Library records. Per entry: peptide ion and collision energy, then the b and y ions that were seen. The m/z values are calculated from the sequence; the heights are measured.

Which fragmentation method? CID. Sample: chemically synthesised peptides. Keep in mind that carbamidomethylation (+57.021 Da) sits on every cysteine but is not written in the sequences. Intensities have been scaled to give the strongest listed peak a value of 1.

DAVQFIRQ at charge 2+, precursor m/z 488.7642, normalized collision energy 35
303.178/1.000 y2
691.389/1.000 y5
830.452/1.000 b7
563.330/0.790 y4
395.732/0.684 y6^2
674.351/0.684 b6
286.140/0.526 b3
416.262/0.526 y3
561.267/0.316 b5
147.076/0.263 y1
187.071/0.263 b2
414.198/0.263 b4
346.198/0.105 y5^2
431.251/0.105 y7^2
790.457/0.053 y6

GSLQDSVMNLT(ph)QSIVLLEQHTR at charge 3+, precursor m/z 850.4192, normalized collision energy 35
932.414/1.000 b9
1082.527/0.720 y18^2
866.443/0.300 y14^2
818.371/0.280 b8
1025.014/0.230 y17^2
783.411/0.210 y6
670.327/0.160 y5
752.880/0.150 y12^2
896.495/0.150 y7
687.331/0.120 b7
541.284/0.110 y4
981.498/0.110 y16^2
995.563/0.110 y8
809.422/0.100 y13^2
1137.545/0.090 b20^2
1146.556/0.090 y19^2
413.226/0.060 y3
501.230/0.060 b5
588.262/0.060 b6
662.373/0.060 y11^2
498.285/0.050 y8^2
598.343/0.040 y10^2
1195.679/0.040 y10
386.203/0.030 b4
392.209/0.030 y6^2
1045.498/0.030 b10
1203.098/0.030 y20^2
1246.614/0.030 y21^2
448.751/0.020 y7^2
554.827/0.020 y9^2
1108.647/0.020 y9
1323.738/0.020 y11
1554.687/0.020 b14
335.667/0.010 y5^2
1188.069/0.010 b21^2
1226.512/0.010 b11

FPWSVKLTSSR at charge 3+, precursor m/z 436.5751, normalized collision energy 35
532.298/1.000 y9^2
580.825/0.395 y10^2
431.208/0.346 b3
349.183/0.222 y3
429.747/0.160 b7^2
450.231/0.148 y4
523.787/0.111 b9^2
245.128/0.099 b2
563.315/0.099 y5
282.161/0.049 y5^2
745.403/0.049 b6
175.119/0.037 y1
346.208/0.025 y6^2
395.743/0.025 y7^2
617.308/0.025 b5
373.205/0.012 b6^2
691.410/0.012 y6

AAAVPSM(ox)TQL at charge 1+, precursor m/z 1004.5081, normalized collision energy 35
692.328/1.000 y6
791.397/0.090 y7
873.413/0.090 b9
862.434/0.050 y8
644.307/0.030 b7
745.355/0.030 b8
508.244/0.010 y4

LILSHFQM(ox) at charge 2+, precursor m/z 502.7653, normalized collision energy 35
778.355/1.000 y6
839.477/0.330 b7
227.175/0.260 b2
665.271/0.160 y5
166.053/0.080 y1
389.681/0.080 y6^2
427.292/0.060 b4
340.259/0.050 b3
441.180/0.050 y3
711.419/0.050 b6
446.223/0.040 y7^2
578.239/0.040 y4
564.350/0.030 b5
891.439/0.030 y7
294.112/0.020 y2

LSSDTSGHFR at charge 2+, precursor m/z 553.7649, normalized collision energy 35
453.707/1.000 y8^2
497.223/0.680 y9^2
704.347/0.420 y6
906.406/0.420 y8
603.300/0.400 y5
516.268/0.310 y4
819.374/0.200 y7
322.187/0.190 y2
459.246/0.140 y3
410.191/0.130 y7^2
785.342/0.130 b8
175.119/0.120 y1
932.411/0.120 b9
504.230/0.110 b5
403.182/0.090 b4
466.709/0.090 b9^2
201.123/0.080 b2
352.677/0.080 y6^2
993.438/0.070 y9
288.155/0.040 b3
648.284/0.030 b7
591.262/0.020 b6
302.154/0.010 y5^2
393.175/0.010 b8^2

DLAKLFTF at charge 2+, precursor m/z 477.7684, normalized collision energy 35
726.419/1.000 y6
229.118/0.390 b2
789.451/0.310 b7
655.381/0.200 y5
166.086/0.190 y1
688.403/0.150 b6
267.134/0.130 y2
300.155/0.100 b3
395.229/0.090 b7^2
527.286/0.080 y4
541.334/0.070 b5
414.202/0.060 y3
428.250/0.060 b4
420.255/0.020 y7^2

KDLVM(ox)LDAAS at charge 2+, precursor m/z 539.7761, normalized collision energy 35
487.255/1.000 b9^2
950.450/0.282 y9
973.502/0.282 b9
902.465/0.239 b8
456.282/0.169 b4
451.736/0.127 b8^2
603.317/0.113 b5
623.271/0.113 y6
716.401/0.113 b6
476.235/0.085 y5
831.428/0.085 b7
177.087/0.028 y2
357.213/0.028 b3
363.151/0.028 y4
416.218/0.014 b7^2

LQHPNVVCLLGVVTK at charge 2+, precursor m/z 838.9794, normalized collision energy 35
718.408/1.000 y13^2
1298.750/0.830 y12
379.209/0.270 b3
988.586/0.180 y9
788.441/0.110 b7
689.373/0.100 b6
1201.697/0.100 y11
616.403/0.090 y6
889.518/0.090 y8
1330.730/0.090 b12
1435.809/0.090 y13
649.879/0.080 y12^2
1174.640/0.080 b10
715.403/0.070 b13^2
347.229/0.060 y3
503.319/0.060 y5
665.869/0.060 b12^2
1429.798/0.060 b13
765.927/0.040 b14^2
1061.556/0.030 b9
1087.654/0.030 y10
544.331/0.020 y10^2
590.305/0.020 b5
729.487/0.020 y7
948.472/0.020 b8
1231.662/0.020 b11
1530.846/0.020 b14
248.160/0.010 y2
531.282/0.010 b9^2
587.824/0.010 b10^2

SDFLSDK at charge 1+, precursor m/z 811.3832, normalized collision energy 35
609.324/1.000 y5
349.172/0.170 y3
350.135/0.170 b3
463.219/0.150 b4
665.278/0.100 b6
462.256/0.080 y4
724.351/0.080 y6
550.251/0.050 b5
262.140/0.020 y2

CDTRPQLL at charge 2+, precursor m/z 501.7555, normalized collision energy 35
436.208/1.000 b7^2
758.325/0.160 b6
421.740/0.150 y7^2
470.297/0.140 y4
533.214/0.140 b4
379.666/0.130 b6^2
727.446/0.080 y6
245.186/0.050 y2
276.065/0.050 b2
377.113/0.040 b3
630.266/0.030 b5
871.409/0.030 b7
626.398/0.020 y5
842.473/0.010 y7

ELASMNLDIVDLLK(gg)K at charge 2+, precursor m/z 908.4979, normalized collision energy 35
1057.625/1.000 y8
829.514/0.910 y6
730.446/0.900 y5
787.435/0.890 y13^2
1284.752/0.760 y10
751.916/0.580 y12^2
615.419/0.530 y4
942.598/0.480 y7
1170.709/0.440 y9
389.251/0.380 y2
502.335/0.330 y3
1415.793/0.200 y11
874.398/0.190 b8
1502.825/0.180 y12
759.371/0.160 b7
1201.577/0.150 b11
987.482/0.140 b9
708.400/0.130 y11^2
843.977/0.130 y14^2
1669.883/0.120 b14
1086.550/0.110 b10
835.445/0.090 b14^2
1314.661/0.080 b12
642.880/0.070 y10^2
646.286/0.070 b6
532.244/0.060 b5
1427.745/0.060 b13
1573.862/0.060 y13
401.203/0.050 b4
585.858/0.040 y9^2
314.171/0.030 b3
471.803/0.010 y7^2

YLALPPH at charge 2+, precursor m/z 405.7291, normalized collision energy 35
534.303/1.000 y5
277.155/0.710 b2
350.182/0.370 y3
461.276/0.190 b4
348.192/0.180 b3
463.266/0.140 y4
253.130/0.020 y2
324.197/0.020 y6^2
647.388/0.020 y6